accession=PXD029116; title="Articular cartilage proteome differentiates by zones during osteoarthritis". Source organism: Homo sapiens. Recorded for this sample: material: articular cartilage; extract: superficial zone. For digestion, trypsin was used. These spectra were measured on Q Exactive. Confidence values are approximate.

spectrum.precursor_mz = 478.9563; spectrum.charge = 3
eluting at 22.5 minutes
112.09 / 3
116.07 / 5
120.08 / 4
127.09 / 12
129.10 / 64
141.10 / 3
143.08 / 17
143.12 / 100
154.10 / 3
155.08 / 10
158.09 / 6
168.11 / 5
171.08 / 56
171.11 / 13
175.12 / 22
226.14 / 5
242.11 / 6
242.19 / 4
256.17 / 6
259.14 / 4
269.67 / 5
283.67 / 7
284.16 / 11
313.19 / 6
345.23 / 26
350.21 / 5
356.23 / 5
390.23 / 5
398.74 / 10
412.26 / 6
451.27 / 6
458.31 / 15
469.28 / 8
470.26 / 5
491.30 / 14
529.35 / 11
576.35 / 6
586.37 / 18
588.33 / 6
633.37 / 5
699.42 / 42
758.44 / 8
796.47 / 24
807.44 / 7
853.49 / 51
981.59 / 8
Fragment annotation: [(175.12, "y1 +R"), (345.23, "y3 +GL"), (458.31, "y4 +L"), (529.35, "y5 +A"), (586.37, "y6 +G"), (699.42, "y7 +P[Oxidation]"), (350.21, "y7^2"), (796.47, "y8 +P"), (398.74, "y8^2"), (853.49, "y9 +G"), (981.59, "y10 +K"), (491.30, "y10^2"), (576.35, "y12^2 +GI"), (171.11, "b2 +GL"), (284.16, "b3 +P[Oxidation]"), (158.09, "y1-17"), (390.23, "y8-17^2"), (143.12, "a2"), (256.17, "a3"), (127.09, "int GP-28"), (143.08, "int P[Oxidation]G-28"), (155.08, "int GP"), (171.08, "int P[Oxidation]G"), (242.11, "int P[Oxidation]GA"), (242.19, "int IK"), (356.23, "int GIKG"), (412.26, "int P[Oxidation]GIK"), (469.28, "int P[Oxidation]GIKG"), (112.09, "imm. R-17")]
Best candidate: GLP[Oxidation]GIKGPP[Oxidation]GALGLR [probable]
Molecular formula: C64H111N19O18
Monoisotopic mass: 1433.8354 Da
Precursor mass error: +8.1 ppm
Share of listed intensity explained: 78%
Bonds covered: 11 of 14
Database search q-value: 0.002
Source protein: Collagen alpha-1(IX) chain (COL9A1, P20849)
Position in protein: 817-831
Organism: Homo sapiens
Precursor neutral mass: 1433.847 Da